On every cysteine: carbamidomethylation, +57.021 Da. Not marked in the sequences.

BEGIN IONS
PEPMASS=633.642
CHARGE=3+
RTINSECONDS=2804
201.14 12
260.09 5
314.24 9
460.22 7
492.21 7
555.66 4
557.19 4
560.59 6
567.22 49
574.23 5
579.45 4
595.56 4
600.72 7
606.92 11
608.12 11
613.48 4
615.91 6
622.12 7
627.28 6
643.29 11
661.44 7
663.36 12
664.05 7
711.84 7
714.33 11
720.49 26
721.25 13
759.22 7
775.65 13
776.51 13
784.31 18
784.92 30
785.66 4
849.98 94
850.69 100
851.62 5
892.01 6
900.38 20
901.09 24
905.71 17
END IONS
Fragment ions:
201.14 b2
314.24 b3-H2O
460.22 b4
492.21 y8 2+
557.19 b5-NH3
567.22 y14 3+
574.23 b5
606.92 y10 2+
643.29 y5
663.36 y11 2+ or b12-H2O 2+
714.33 y6
720.49 y12 2+
775.65 y13-H2O 2+
784.31 y13 2+ or b7-NH3
849.98 y14 2+
900.38 y15 2+
First choice: VTMQNLNDRLASYMDK, very high, 99%
Modified residues: none | Chemical formula: C79H131N23O27S2 | Monoisotopic mass: 1897.9026 Da | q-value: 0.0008 | Protein: Keratin, type I cytoskeletal 10 (Krt10, P02535)

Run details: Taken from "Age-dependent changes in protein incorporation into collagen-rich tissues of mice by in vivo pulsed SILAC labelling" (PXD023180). The sample was obtained from Mus musculus. Conditions of this sample: treatment: pulsed SILAC heavy lysine diet. Enzyme: trypsin. The fragments were produced by CID. Fragments were measured at unit resolution, so match them within 0.5 m/z.